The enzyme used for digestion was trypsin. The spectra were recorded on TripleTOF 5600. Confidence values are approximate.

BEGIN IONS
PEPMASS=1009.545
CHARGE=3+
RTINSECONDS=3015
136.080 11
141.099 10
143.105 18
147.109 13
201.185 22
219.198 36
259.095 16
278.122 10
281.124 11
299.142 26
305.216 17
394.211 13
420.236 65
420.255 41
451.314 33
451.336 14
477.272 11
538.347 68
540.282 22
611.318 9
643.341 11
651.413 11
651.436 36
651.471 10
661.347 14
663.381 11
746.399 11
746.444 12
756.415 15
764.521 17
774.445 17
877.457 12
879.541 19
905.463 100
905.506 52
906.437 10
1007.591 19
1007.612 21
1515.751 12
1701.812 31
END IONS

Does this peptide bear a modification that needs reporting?
Yes. To be listed: an iTRAQ 8-plex tag on the N-terminus, deamidation on N1 and an iTRAQ 8-plex tag on K23.

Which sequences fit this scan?
(itraq8)-N(deam)GPSLMPGGSLQAYNNIQDILSK(itraq8)
Conf.: very high

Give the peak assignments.
y1 451.314
y2 538.347
y3 651.436
y4 764.521
y5 879.541
y6 1007.612
y10^2 756.415
b1 420.236
b4 661.347
b5 774.445
b6 905.463
b13 1515.751
b4-H2O 643.341